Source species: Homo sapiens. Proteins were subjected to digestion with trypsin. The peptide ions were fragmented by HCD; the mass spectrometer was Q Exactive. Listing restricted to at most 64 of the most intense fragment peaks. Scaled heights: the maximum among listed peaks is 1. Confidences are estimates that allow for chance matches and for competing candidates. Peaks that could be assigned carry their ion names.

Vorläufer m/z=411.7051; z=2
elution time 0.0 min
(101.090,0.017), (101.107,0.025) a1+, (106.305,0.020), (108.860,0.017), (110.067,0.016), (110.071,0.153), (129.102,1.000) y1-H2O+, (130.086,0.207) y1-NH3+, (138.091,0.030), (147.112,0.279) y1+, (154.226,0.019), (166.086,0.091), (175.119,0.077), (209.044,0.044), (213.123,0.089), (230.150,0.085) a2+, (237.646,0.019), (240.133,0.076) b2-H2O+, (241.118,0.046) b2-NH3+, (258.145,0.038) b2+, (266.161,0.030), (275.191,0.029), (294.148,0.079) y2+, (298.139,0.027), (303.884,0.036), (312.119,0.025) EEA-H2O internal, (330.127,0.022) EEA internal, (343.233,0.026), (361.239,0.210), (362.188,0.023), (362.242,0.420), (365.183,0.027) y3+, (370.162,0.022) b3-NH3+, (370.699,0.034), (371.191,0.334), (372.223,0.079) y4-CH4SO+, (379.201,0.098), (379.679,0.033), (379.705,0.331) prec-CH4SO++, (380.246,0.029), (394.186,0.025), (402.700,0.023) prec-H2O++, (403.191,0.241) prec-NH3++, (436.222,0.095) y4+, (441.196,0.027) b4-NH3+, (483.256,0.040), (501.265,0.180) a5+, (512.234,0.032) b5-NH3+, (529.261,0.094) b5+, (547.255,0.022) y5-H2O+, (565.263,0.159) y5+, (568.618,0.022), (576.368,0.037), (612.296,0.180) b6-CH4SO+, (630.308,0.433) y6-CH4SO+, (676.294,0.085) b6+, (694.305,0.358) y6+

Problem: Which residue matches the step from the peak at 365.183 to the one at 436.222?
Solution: With a residue mass of 71.037, alanine (A) matches the gap of 71.039.

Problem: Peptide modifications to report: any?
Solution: The answer is yes: oxidation on M6.

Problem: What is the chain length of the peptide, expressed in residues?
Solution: The peptide has 7 residues.

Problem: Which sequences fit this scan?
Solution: KEEAAM(+15.99)K
Match confidence: confident, 99%

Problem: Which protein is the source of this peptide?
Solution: Protein FAM162A (FAM162A, Q96A26), residues 144 to 150.

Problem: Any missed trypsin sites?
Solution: The chain stayed uncut after K1, which makes 1.

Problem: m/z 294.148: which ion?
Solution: It is y2+ at m/z 294.148: the last 2 residues (MK), charge 1+.

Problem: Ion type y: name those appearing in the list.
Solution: y1, y2, y3, y4, y5 and y6.